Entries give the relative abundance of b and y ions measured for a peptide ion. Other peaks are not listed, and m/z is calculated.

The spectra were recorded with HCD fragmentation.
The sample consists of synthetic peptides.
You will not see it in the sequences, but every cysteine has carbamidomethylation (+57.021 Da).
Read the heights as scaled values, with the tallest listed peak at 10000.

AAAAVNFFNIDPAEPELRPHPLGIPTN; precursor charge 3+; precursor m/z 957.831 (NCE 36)
(214.119, 10000) <b(3)>
(331.161, 5913) <y(3)>
(285.156, 5337) <b(4)>
(143.081, 3298) <b(2)>
(1440.796, 1710) <y(13)>
(234.108, 1096) <y(2)>
(1737.928, 906) <y(16)>
(384.224, 605) <b(5)>
(711.404, 457) <y(7)>
(869.468, 446) <y(16)^2+>
(133.061, 441) <y(1)>
(1214.700, 405) <y(11)>
(645.336, 298) <b(7)>
(1101.616, 266) <y(10)>
(498.267, 236) <b(6)>
(1569.838, 211) <y(14)>
(444.245, 205) <y(4)>
(720.902, 169) <y(13)^2+>
(1852.955, 168) <y(17)>
(1640.875, 161) <y(15)>
(945.515, 155) <y(9)>
(983.523, 113) <y(18)^2+>
(785.423, 91) <y(14)^2+>

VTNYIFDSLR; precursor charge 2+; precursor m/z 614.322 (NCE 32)
(637.330, 10000) <y(5)>
(750.414, 8032) <y(6)>
(1027.521, 6279) <y(8)>
(913.478, 4709) <y(7)>
(375.235, 2717) <y(3)>
(201.123, 2085) <b(2)>
(1128.568, 1779) <y(9)>
(315.166, 1680) <b(3)>
(490.262, 1669) <y(4)>
(478.230, 934) <b(4)>
(175.119, 687) <y(1)>
(288.203, 163) <y(2)>
(591.314, 120) <b(5)>
(319.169, 117) <y(5)^2+>
(853.409, 36) <b(7)>

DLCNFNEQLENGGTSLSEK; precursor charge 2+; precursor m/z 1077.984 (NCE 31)
(363.187, 10000) <y(3)>
(892.437, 8721) <y(9)>
(1021.480, 8325) <y(10)>
(1134.564, 7632) <y(11)>
(778.394, 7363) <y(8)>
(1505.708, 6738) <y(14)>
(650.260, 6143) <b(5)>
(1262.622, 5527) <y(12)>
(1391.665, 4751) <y(13)>
(389.149, 4656) <b(3)>
(563.304, 4531) <y(5)>
(147.113, 3840) <y(1)>
(229.118, 3337) <b(2)>
(476.271, 3167) <y(4)>
(721.373, 2988) <y(7)>
(276.155, 2952) <y(2)>
(503.192, 2367) <b(4)>
(664.351, 2196) <y(6)>
(893.346, 2046) <b(7)>

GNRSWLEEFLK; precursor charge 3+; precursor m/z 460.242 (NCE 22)
(665.350, 10000) <y(5)>
(601.284, 3823) <b(5)>
(778.435, 3113) <y(6)>
(536.308, 2952) <y(4)>
(357.688, 2913) <b(6)^2+>
(301.146, 2262) <b(5)^2+>
(389.721, 1766) <y(6)^2+>
(714.368, 1272) <b(6)>
(407.265, 881) <y(3)>
(147.113, 776) <y(1)>
(422.209, 707) <b(7)^2+>
(604.327, 598) <y(9)^2+>
(415.205, 583) <b(4)>
(260.197, 475) <y(2)>
(333.179, 409) <y(5)^2+>
(328.173, 316) <b(3)>
(486.730, 243) <b(8)^2+>
(843.411, 222) <b(7)>
(560.265, 216) <b(9)^2+>
(661.349, 144) <y(10)^2+>
(172.072, 142) <b(2)>
(482.761, 107) <y(7)^2+>
(964.514, 103) <y(7)>
(616.807, 96) <b(10)^2+>
(1119.522, 84) <b(9)>
(972.453, 73) <b(8)>
(268.658, 48) <y(4)^2+>
(164.590, 41) <b(3)^2+>
(208.106, 35) <b(4)^2+>
(526.277, 24) <y(8)^2+>